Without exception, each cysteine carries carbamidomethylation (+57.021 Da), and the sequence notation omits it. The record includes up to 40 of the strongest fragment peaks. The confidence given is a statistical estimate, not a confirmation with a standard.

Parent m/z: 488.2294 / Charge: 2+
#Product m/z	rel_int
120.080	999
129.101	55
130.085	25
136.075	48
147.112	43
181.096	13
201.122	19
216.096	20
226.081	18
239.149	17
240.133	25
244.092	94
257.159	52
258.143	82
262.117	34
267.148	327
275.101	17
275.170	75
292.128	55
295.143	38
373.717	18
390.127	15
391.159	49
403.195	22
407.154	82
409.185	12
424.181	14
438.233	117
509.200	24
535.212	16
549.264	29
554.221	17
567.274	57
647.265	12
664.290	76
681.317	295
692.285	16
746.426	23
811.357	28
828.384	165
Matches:
1. FFNEYQK	99%
Modifications: none
Elemental formula: C47H62N10O13
Error: -5.7 ppm
Bonds covered: 6 of 6
From protein: Type II toxin-antitoxin system RelE/ParE family toxin (Fjoh_1013, A5FL80)
Organism: Flavobacterium johnsoniae
Observed mass: 974.444 Da
Peak identities: 120.080 is imm(F), 129.101 is y1-H2O, 130.085 is y1-NH3, 136.075 is imm(Y), 147.112 is y1, 216.096 is internal NE-CO, 226.081 is internal NE-H2O, 244.092 is internal NE, 257.159 is y2-H2O, 258.143 is y2-NH3, 262.117 is internal FN, 267.148 is a2, 275.170 is y2, 292.128 is internal YQ, 295.143 is b2, 391.159 is internal FNE, 407.154 is internal NEY, 409.185 is b3, 438.233 is y3, 535.212 is internal NEYQ, 549.264 is y4-H2O, 554.221 is internal FNEY, 567.274 is y4, 664.290 is y5-NH3, 681.317 is y5, 811.357 is y6-NH3, 828.384 is y6

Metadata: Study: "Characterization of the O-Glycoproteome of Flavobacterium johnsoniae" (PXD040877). Sample: Flavobacterium johnsoniae UW101. Digestion enzyme: trypsin. The measurements were made on Orbitrap Fusion Lumos.